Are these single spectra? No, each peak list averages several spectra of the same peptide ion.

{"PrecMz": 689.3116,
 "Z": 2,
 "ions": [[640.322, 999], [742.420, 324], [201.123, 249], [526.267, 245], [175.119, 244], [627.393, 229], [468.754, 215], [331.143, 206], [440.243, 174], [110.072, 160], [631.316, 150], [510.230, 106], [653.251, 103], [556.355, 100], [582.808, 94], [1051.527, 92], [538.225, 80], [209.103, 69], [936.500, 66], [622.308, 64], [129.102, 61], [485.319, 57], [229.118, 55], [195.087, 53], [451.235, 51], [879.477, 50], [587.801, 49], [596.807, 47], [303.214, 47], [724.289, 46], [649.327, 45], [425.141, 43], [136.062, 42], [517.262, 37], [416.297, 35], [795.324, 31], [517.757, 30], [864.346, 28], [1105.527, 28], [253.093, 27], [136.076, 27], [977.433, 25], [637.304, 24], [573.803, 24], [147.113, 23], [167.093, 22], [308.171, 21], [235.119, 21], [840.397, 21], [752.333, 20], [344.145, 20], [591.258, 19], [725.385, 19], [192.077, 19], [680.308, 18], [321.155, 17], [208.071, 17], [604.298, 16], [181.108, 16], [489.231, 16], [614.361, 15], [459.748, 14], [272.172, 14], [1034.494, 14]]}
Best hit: DIDGHDAAS(+79.97)IKR
Confidence: confident, 99%
Chemical formula: C53H89N18O23P; Theoretical neutral mass: 1376.6086 Da; Backbone bonds with an ion: 10 of 11; Protein's organism: Escherichia coli; Order taken from the database: D1-I2
Marked peaks: 175.12 [y1], 303.21 [y2], 416.30 [y3], 840.40 [y7], 489.23 [y8^2], 229.12 [b2], 344.15 [b3], 538.23 [b5], 653.25 [b6], 724.29 [b7], 795.32 [b8], 485.32 [y4-98], 556.36 [y5-98], 637.30 [y5-17], 627.39 [y6-98], 742.42 [y7-98], 879.48 [y8-98], 440.24 [y8-98^2], 936.50 [y9-98], 468.75 [y9-98^2], 1051.53 [y10-98], 526.27 [y10-98^2], 582.81 [y11-98^2], 864.35 [b9-98], 1105.53 [b11-98], 201.12 [a2], 510.23 [a5], 640.32 [precursor-98^2], 680.31 [precursor-18^2], 167.09 [int. GH-28], 195.09 [int. GH], 253.09 [int. HD], 425.14 [int. DGHD], 110.07 [immonium H]

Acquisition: Organism of origin: Escherichia coli. Peptides were fragmented with HCD.